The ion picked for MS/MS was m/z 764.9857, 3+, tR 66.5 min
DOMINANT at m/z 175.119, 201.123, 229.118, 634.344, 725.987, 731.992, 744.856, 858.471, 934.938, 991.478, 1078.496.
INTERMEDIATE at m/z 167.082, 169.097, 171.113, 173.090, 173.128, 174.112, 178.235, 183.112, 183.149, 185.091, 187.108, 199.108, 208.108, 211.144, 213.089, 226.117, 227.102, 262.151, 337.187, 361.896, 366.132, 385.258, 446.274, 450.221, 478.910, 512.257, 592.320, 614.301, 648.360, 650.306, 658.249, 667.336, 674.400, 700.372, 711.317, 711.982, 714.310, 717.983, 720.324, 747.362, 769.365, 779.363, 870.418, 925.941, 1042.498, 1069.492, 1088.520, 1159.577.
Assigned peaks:
m/z 175.119: y1 +R
m/z 262.151: y2 +S
m/z 446.274: y4 +AL
m/z 634.344: y6 +ST
m/z 991.478: y9 +PEM
m/z 744.856: y13(2+)
m/z 229.118: b2 +DL
m/z 1088.520: y10-18
m/z 779.363: y14-98(2+)
m/z 201.123: a2
Match: DLES[Phospho]LS[Phospho]PREDPEMSTALSR
Certainty: 90%
Monoisotopic mass: 2291.9382 Da; Precursor mass error: -1.3 ppm; Matched intensity: 30%; Bonds covered: 7 of 18; From protein: Protein FAM131B (Fam131b, Q3TY60); Location: 292-310; Taxon: Mus musculus; Precursor neutral mass: 2291.935 Da; Order taken from the database: D1-L2, E3-S6, P7-D10, P11-M13, S14-T15, A16-L17

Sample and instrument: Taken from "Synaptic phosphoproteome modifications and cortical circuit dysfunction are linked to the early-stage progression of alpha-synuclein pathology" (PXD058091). In terms of species, the sample is from Mus musculus. The sample: strain: C57; material: sensorimotor cortex homogenate; treatment: alpha-synuclein preformed fibrils; time: 3 months post-injection; extract: phosphopeptide enrichment (PolyMAC). The peptides result from digestion with trypsin. Spectra were recorded on Orbitrap Fusion Lumos using HCD fragmentation.